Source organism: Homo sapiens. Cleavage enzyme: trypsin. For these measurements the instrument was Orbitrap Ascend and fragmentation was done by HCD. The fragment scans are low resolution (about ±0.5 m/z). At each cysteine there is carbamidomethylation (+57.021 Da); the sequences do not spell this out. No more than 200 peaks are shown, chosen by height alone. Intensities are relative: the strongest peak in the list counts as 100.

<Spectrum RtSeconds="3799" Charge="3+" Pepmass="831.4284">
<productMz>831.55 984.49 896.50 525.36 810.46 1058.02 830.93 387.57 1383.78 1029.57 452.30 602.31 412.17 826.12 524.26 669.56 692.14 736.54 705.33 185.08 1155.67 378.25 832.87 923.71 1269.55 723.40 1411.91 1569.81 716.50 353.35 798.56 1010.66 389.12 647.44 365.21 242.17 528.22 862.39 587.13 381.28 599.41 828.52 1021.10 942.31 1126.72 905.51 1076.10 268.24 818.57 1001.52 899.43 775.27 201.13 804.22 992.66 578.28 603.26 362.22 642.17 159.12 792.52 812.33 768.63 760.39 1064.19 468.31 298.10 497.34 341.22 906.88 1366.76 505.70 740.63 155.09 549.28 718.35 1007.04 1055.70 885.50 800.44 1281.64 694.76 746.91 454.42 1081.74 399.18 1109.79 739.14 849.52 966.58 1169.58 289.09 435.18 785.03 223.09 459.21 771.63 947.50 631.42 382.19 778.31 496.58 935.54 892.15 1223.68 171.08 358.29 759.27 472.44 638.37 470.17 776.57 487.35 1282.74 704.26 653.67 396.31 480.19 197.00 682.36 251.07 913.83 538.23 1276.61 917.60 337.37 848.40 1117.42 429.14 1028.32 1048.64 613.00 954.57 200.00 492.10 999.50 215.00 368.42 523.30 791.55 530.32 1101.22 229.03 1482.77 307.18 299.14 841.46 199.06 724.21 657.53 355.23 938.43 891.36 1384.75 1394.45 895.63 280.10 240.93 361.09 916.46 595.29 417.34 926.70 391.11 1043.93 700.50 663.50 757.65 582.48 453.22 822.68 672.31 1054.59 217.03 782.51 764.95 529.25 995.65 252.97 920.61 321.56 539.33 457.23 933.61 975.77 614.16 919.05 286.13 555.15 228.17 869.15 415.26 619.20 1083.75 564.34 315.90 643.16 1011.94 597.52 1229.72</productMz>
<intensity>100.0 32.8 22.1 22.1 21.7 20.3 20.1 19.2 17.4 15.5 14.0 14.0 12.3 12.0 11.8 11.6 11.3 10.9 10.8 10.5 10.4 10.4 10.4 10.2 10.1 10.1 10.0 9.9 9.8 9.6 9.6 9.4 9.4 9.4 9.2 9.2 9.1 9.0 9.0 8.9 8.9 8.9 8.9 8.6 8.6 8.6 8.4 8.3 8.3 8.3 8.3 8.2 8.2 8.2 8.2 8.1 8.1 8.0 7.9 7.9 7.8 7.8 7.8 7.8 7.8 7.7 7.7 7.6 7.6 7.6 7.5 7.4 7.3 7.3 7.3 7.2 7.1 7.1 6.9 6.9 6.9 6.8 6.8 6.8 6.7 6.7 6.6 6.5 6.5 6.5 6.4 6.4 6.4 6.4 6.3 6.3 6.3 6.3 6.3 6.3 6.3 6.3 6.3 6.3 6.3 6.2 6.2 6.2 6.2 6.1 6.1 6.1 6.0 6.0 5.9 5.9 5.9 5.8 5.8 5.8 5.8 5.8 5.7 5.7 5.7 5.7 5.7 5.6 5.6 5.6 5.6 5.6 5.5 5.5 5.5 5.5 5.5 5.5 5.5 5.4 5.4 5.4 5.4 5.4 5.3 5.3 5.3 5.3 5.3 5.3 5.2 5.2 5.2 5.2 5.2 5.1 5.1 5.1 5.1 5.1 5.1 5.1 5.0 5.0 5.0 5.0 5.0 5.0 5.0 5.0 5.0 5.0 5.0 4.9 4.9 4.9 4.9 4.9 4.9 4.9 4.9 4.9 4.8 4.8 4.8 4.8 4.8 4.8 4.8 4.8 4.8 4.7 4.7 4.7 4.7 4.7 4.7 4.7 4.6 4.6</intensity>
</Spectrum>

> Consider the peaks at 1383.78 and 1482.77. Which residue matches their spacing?
A gap of 98.99 fits valine (V), residue mass 99.07.

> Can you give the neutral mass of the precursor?
2491.263 Da, obtained as 3 × (m/z − 1.00728).

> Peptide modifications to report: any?
Yes. To report: a heavy SILAC label on K1 and a heavy SILAC label on K22.

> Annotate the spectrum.
155.09 -> y1, 268.24 -> y2, 365.21 -> y3, 452.30 -> y4, 599.41 -> y5, 736.54 -> y6, 896.50 -> y7, 995.65 -> y8, 1155.67 -> y9, 1269.55 -> y10, 1383.78 -> y11, 692.14 -> y11++, 1482.77 -> y12, 1569.81 -> y13, 524.26 -> y13+++, 885.50 -> y15++, 984.49 -> y17++, 1058.02 -> y18++, 307.18 -> b3, 378.25 -> b4, 525.36 -> b5, 723.40 -> b7, 810.46 -> b8, 923.71 -> b9, 1010.66 -> b10, 1109.79 -> b11, 1223.68 -> b12, 669.56 -> b13++, 947.50 -> b17++, 1021.10 -> b18++, 453.22 -> y4 isotope, 724.21 -> b7 isotope, 1384.75 -> y11 isotope

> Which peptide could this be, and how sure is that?
K[+8.0142]GIAFPTSISVNNCVCHFSPLK[+8.0142]
Estimated probability: 99%